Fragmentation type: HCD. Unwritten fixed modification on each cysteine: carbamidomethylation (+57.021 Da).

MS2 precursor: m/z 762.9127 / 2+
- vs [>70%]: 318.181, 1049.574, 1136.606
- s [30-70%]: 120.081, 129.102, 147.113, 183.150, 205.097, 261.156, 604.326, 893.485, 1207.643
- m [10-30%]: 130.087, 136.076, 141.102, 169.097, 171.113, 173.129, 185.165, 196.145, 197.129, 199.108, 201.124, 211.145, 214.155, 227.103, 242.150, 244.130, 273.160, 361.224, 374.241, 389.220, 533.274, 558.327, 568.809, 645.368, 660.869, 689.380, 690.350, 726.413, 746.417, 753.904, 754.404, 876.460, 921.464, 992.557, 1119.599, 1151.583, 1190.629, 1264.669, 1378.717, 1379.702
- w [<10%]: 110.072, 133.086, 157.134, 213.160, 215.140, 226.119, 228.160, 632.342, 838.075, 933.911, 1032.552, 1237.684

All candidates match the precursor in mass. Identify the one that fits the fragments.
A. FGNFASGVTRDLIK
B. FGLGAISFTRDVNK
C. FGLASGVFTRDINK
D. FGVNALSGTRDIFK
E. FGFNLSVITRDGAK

C.

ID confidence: 99%
Marked peaks:
- 147.113: y1+
- 261.156: y2+
- 374.241: y3+
- 645.368: y5+
- 746.417: y6+
- 893.485: y7+
- 992.557: y8+
- 1049.574: y9+
- 1136.606: y10+
- 568.809: y10++
- 1207.643: y11+
- 604.326: y11++
- 660.869: y12++
- 689.380: y13++
- 205.097: b2+
- 318.181: b3+
- 389.220: b4+
- 533.274: b6+
- 632.342: b7+
- 1151.583: b11+
- 1264.669: b12+
- 1378.717: b13+
- 129.102: y1-H2O+
- 130.087: y1-NH3+
- 244.130: y2-NH3+
- 876.460: y7-NH3+
- 1032.552: y9-NH3+
- 1190.629: y11-NH3+
- 361.224: a4+
- 753.904: precursor-H2O++
- 754.404: precursor-NH3++
- 171.113: GL internal
- 242.150: GLA internal
- 120.081: immonium F